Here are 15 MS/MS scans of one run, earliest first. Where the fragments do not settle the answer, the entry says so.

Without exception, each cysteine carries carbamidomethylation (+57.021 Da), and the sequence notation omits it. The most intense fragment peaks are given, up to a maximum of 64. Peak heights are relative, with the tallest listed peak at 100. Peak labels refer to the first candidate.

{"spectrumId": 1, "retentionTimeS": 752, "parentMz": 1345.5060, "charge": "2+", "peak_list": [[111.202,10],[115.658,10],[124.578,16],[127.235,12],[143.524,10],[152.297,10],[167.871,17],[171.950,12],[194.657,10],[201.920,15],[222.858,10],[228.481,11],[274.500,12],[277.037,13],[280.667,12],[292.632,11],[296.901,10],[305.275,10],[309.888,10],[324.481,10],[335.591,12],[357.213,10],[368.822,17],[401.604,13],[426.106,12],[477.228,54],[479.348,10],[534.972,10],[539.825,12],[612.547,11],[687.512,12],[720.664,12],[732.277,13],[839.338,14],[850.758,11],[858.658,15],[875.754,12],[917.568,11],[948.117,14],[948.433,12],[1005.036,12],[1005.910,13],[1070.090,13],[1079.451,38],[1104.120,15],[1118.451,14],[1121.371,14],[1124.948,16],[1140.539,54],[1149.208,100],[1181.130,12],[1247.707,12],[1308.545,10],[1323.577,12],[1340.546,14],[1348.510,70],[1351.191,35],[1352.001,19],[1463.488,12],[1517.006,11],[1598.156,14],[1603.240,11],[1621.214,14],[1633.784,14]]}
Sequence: no reliable match

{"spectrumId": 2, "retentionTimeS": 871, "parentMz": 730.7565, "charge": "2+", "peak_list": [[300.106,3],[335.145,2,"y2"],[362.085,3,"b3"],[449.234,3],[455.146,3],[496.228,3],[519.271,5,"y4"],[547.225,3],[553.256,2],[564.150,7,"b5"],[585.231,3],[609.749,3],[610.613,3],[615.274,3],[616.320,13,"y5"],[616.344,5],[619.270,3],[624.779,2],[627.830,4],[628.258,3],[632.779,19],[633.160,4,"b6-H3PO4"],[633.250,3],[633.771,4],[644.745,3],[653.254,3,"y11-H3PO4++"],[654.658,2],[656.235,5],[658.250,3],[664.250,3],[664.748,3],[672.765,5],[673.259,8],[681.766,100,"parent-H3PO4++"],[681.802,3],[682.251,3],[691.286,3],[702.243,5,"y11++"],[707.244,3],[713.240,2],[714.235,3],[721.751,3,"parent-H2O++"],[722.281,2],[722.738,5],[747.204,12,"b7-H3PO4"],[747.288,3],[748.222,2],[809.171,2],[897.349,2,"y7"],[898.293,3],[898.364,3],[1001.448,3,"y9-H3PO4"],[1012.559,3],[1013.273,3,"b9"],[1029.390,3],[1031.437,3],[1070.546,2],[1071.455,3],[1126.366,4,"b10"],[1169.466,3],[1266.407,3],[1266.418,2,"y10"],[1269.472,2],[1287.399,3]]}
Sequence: GHS[+79.9663]SDS[+79.9663]NPAICR 95%
Precursor error: +2.2 ppm
Bonds covered: 8 of 11
Protein: RRP12-like protein (RRP12, Q5JTH9)
Residues the ladder does not order: S4-D5, S6-N7, C11-R12

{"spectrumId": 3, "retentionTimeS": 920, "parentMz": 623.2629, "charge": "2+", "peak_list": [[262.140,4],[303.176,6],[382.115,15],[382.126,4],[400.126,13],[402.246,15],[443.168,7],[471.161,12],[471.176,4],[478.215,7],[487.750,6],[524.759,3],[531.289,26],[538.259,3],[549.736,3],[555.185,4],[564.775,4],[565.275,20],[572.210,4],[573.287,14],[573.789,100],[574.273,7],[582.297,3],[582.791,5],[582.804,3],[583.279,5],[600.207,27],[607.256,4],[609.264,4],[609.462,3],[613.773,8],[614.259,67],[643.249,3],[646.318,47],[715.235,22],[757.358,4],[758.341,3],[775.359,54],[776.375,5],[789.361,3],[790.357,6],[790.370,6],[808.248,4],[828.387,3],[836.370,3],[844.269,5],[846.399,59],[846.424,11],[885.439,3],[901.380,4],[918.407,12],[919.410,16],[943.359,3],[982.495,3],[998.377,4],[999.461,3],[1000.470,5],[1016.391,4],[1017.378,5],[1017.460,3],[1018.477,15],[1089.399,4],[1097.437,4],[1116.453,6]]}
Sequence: not identified

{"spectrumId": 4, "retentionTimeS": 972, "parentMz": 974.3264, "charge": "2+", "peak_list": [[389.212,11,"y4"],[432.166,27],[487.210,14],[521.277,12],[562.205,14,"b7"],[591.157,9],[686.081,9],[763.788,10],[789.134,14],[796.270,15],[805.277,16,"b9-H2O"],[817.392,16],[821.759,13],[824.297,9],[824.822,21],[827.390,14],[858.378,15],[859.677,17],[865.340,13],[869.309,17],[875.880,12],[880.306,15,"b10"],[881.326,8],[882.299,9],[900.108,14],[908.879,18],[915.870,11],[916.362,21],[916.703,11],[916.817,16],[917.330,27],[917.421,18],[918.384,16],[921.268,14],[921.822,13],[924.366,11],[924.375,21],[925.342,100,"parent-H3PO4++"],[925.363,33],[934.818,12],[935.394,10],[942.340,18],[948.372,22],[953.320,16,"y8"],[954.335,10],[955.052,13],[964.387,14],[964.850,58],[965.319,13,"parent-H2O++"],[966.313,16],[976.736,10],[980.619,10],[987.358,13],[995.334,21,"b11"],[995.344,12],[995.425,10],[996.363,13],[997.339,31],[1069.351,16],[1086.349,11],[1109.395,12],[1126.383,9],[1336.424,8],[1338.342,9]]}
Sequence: MGGGGAMNM[+15.9949]GDPY[+79.9663]GS[+79.9663]GGQK 30%; alternatively MGGGGAM[+15.9949]NMGDPY[+79.9663]GS[+79.9663]GGQK 15%; alternatively M[+15.9949]GGGGAMNMGDPY[+79.9663]GS[+79.9663]GGQK 10%; alternatively none of these 45%

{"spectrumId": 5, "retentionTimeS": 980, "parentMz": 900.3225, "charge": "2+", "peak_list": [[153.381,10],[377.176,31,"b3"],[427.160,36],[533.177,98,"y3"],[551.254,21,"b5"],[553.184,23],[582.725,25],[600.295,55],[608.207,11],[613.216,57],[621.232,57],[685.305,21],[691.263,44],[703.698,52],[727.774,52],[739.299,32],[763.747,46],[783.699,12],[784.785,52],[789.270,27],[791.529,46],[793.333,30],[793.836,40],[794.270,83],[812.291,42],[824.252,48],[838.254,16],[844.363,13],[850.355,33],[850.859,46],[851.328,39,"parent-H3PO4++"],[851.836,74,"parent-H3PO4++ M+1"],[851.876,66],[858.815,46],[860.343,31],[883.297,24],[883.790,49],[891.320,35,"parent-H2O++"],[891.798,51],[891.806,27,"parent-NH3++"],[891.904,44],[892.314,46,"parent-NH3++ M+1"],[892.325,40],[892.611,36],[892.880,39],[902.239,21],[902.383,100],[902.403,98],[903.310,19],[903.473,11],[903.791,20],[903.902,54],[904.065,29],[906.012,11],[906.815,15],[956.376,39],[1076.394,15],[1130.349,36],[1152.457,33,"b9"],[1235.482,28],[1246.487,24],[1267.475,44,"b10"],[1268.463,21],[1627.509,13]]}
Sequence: NVYSSSRY[+79.9663]DDY[+79.9663]DR 55%; alternatively NVY[+79.9663]SSSRYDDY[+79.9663]DR 30%; alternatively none of these 15%
Protein: Serine/arginine-rich splicing factor 10 (SRSF10, O75494)

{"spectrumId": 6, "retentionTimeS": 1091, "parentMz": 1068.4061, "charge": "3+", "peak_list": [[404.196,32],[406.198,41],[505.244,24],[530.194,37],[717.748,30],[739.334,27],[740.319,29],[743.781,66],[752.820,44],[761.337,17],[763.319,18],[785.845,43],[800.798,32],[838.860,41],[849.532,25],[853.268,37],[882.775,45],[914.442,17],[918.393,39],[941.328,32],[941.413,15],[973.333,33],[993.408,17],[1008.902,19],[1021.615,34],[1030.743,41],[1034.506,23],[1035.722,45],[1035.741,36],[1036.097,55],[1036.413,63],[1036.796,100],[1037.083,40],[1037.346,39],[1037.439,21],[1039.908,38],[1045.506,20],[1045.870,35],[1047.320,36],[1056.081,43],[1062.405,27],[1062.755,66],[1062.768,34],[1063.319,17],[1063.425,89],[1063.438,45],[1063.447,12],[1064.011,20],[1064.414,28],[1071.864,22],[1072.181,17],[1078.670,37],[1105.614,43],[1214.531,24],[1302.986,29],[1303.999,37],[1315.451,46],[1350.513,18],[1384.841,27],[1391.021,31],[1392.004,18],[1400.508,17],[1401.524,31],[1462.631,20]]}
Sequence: no confident match

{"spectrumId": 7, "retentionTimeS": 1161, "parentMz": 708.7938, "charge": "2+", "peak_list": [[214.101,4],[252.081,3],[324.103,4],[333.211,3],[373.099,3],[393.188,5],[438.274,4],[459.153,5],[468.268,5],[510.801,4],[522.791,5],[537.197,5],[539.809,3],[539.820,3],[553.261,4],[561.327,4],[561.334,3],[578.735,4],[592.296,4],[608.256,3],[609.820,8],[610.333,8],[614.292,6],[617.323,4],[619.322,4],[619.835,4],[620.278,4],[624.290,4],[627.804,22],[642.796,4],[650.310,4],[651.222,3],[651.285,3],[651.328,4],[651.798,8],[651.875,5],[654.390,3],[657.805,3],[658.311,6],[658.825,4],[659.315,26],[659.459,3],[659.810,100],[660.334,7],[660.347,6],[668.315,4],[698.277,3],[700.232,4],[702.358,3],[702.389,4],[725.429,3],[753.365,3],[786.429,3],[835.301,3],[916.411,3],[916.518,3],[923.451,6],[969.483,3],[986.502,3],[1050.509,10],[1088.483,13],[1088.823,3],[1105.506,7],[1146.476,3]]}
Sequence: unidentified

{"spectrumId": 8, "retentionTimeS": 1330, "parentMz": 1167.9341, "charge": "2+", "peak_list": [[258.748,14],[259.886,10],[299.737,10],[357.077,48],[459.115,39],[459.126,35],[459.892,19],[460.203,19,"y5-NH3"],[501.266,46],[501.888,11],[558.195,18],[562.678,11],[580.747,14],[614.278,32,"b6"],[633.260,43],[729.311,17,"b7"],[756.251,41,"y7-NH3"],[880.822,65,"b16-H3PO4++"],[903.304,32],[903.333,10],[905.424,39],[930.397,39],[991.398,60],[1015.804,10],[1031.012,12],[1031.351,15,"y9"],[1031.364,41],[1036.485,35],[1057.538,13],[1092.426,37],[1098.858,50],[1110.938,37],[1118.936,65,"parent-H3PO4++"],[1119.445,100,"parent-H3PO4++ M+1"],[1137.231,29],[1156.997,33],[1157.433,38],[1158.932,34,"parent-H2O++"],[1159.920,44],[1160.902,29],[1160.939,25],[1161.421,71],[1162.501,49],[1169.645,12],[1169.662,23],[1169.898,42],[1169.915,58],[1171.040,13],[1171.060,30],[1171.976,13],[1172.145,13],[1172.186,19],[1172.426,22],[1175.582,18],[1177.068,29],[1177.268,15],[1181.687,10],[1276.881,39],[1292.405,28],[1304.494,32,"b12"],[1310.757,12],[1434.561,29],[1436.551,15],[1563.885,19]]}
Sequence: RSGPTDDGEEEMEEDT[+79.9663]VTNGS 60%; alternatively none of these 40%

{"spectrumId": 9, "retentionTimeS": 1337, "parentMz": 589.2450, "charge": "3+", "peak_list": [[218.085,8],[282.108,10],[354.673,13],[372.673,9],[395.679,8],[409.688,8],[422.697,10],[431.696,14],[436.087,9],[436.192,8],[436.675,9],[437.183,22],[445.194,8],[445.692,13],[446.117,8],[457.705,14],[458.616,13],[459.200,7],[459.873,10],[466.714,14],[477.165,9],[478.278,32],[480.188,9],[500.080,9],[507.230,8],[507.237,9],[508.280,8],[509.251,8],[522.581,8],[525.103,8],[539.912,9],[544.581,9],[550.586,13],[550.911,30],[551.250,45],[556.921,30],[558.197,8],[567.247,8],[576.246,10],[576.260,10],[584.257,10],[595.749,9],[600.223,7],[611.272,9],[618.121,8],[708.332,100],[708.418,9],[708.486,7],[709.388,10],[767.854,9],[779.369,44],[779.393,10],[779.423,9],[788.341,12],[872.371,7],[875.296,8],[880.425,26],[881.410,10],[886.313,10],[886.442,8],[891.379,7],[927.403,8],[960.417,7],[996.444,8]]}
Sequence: not identified

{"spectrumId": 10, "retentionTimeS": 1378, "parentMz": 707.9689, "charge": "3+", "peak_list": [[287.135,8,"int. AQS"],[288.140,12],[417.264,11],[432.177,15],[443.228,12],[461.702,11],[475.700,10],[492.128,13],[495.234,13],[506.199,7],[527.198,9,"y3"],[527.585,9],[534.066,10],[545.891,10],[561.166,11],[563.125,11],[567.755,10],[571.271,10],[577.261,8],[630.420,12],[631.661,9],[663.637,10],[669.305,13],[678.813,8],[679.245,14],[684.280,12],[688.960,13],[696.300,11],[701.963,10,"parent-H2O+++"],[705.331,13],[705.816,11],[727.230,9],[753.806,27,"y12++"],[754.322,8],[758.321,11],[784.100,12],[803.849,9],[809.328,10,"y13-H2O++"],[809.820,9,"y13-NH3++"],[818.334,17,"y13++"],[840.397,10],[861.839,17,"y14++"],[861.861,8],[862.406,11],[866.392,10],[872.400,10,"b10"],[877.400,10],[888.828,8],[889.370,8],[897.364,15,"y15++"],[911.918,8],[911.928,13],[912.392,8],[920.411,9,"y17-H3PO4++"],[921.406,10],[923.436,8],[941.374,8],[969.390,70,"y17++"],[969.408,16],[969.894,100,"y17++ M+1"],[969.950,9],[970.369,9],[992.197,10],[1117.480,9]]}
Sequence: AIGSASEGAQSS[+79.9663]LQEVY[+79.9663]HK 55%; alternatively AIGSASEGAQS[+79.9663]SLQEVY[+79.9663]HK 35%; alternatively none of these 10%
Protein: Proteasome subunit alpha type-5 (PSMA5, P28066)

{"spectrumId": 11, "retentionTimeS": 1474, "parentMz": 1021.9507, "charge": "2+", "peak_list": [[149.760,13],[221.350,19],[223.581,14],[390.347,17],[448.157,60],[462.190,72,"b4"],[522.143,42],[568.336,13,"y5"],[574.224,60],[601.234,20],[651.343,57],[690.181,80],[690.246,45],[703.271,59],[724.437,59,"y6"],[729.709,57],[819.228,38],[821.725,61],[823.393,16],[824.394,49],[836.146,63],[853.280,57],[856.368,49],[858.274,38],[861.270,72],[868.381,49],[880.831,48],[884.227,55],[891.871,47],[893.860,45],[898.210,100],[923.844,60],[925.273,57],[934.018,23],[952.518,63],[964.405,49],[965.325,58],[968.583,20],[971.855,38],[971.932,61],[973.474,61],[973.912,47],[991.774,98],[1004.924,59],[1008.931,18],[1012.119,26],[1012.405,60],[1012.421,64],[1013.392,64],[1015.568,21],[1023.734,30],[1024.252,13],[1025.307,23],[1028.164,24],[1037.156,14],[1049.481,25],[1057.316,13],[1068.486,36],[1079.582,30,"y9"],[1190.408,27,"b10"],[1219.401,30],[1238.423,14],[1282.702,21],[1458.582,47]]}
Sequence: FQGEY[+79.9663]GSDPEERPPNLK 45%; alternatively FQGEYGS[+79.9663]DPEERPPNLK 45%
Protein: U3 small nucleolar RNA-associated protein 25 homolog (UTP25, Q68CQ4)

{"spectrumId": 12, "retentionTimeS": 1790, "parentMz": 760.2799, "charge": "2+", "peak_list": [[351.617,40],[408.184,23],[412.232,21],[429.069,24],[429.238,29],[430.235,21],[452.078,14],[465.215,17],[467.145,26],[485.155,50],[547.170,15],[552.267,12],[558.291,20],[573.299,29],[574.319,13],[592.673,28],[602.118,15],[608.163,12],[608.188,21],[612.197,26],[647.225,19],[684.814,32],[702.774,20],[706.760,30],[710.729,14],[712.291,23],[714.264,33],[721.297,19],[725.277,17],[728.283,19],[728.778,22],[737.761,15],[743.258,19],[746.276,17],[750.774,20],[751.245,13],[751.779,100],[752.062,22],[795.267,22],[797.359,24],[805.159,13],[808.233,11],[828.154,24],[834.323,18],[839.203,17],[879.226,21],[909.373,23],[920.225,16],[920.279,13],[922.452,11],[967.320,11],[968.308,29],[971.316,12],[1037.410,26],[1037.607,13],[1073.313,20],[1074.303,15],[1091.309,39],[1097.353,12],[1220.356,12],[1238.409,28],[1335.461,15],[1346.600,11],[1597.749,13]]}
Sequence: no reliable match

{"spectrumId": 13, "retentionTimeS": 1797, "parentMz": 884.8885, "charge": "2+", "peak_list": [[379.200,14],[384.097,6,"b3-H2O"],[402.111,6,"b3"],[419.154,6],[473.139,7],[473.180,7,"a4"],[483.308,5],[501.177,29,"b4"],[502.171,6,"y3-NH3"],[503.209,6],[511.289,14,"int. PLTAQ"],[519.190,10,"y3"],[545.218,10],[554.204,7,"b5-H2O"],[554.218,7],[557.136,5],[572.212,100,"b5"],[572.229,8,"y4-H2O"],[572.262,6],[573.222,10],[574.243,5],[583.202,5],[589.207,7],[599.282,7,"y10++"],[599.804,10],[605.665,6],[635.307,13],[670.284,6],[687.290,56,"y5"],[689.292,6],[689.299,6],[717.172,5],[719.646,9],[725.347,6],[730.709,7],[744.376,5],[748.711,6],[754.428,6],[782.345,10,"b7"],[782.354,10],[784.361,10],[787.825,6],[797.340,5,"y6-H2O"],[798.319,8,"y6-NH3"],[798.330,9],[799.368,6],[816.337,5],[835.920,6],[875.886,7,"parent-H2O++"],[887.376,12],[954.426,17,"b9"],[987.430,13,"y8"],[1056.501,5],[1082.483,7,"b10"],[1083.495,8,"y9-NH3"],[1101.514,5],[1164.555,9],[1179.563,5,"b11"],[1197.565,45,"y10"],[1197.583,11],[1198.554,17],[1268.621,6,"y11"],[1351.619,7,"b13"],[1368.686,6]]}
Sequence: ASY[+79.9663]VAPLTAQPATY[+79.9663]R 99%
Precursor error: -0.5 ppm
Bonds covered: 9 of 14
Protein: RNA-binding protein 14 (RBM14, Q96PK6)
Residues the ladder does not order: A1-Y3, P6-L7, T8-A9, Y14-R15

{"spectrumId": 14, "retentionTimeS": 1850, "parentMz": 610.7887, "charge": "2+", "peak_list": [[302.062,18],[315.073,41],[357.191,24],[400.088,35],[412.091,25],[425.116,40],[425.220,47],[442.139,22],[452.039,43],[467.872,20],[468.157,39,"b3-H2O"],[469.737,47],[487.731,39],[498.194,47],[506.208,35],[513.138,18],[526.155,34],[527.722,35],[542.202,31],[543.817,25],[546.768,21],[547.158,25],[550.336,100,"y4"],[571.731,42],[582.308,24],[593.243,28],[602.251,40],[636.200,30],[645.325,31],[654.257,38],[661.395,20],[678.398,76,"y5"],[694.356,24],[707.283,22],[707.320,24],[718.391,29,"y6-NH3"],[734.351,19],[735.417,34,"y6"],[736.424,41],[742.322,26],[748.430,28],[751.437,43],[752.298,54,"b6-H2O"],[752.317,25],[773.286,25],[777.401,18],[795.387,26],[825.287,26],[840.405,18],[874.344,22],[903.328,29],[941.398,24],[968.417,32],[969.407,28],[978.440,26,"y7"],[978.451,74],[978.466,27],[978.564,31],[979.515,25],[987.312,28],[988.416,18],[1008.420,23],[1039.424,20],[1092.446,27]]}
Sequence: ELY[+79.9663]GQVLYR 99%
Precursor error: -0.8 ppm
Bonds covered: 4 of 8
Protein: Signal recognition particle subunit SRP72 (SRP72, O76094)
Residues the ladder does not order: E1-L2, V6-R9

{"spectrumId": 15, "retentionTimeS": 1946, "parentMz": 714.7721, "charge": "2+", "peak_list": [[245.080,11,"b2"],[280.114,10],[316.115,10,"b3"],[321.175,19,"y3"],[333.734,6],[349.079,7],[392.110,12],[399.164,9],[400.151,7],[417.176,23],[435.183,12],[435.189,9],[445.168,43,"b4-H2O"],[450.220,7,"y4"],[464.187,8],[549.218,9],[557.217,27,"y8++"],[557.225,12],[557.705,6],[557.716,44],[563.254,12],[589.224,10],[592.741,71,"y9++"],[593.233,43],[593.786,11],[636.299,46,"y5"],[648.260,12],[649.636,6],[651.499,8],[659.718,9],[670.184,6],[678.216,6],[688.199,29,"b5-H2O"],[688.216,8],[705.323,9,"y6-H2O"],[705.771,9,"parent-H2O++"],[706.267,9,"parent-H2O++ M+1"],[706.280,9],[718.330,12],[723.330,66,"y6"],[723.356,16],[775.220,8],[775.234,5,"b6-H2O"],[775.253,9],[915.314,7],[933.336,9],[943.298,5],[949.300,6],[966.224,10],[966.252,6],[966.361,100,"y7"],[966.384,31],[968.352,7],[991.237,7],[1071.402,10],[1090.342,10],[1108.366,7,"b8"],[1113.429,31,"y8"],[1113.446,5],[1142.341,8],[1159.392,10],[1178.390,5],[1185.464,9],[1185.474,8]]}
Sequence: EDAFY[+79.9663]SWESSK 99%
Precursor error: +1.0 ppm
Bonds covered: 7 of 10
Protein: Eukaryotic translation initiation factor 4 gamma 1 (EIF4G1, Q04637)
Residues the ladder does not order: E1-D2, S9-K11

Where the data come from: Species of origin: Homo sapiens. Recorded for this sample: strain: HEK293T; material: cell lysate; extract: TiO2 phosphopeptide enrichment. The digesting enzyme was trypsin.